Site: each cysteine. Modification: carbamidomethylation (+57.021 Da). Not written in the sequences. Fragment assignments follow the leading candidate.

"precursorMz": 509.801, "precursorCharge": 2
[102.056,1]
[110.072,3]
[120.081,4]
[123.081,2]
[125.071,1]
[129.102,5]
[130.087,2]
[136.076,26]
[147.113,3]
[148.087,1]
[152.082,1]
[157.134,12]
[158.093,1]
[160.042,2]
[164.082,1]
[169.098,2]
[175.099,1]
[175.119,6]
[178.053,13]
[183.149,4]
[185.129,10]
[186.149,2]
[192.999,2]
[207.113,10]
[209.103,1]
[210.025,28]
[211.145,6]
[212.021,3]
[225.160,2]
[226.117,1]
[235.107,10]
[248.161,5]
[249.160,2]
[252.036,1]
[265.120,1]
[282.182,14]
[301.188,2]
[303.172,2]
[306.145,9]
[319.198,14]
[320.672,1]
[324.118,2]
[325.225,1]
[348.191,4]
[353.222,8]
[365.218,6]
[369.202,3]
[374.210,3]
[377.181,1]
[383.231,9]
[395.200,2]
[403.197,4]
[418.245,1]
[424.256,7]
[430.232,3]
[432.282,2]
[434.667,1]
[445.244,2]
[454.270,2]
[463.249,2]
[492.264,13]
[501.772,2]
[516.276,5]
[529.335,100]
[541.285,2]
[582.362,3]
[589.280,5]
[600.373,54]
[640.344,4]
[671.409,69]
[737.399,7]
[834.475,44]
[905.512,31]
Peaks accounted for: 147.11 y1 +K, 248.16 y2 +T, 319.20 y3 +A, 432.28 y4 +L, 529.34 y5 +P, 600.37 y6 +A, 671.41 y7 +A, 834.48 y8 +Y, 905.51 y9 +A, 185.13 b2 +LA, 348.19 b3 +Y, 129.10 y1-H2O, 130.09 y1-NH3, 301.19 y3-H2O, 582.36 y6-H2O, 157.13 a2, 169.10 AP internal, 183.15 PL-CO internal, 207.11 AY-CO internal, 211.15 PL internal, 235.11 AY internal, 282.18 APL internal, 306.15 AYA internal, 353.22 AAPL internal, 377.18 AYAA internal, 383.23 PLAT internal, 403.20 YAAP internal, 136.08 immonium Y
Top hit: LAYAAPLATK (prob. 99%)
Modifications: none | Molecular formula: C48H79N11O13 | Theoretical neutral mass: 1017.5859 Da | Species: Chlamydomonas reinhardtii | Observed mass: 1017.587 Da | Stretches of unproven order: none

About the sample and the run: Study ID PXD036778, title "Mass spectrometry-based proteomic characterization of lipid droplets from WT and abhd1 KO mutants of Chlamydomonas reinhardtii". The sample derives from Chlamydomonas reinhardtii. Recorded for this sample: material: isolated lipid droplets; treatment: nitrogen starvation; genotype: abhd1-1 knockout. The digesting enzyme was trypsin. Instrument used: Q Exactive HF.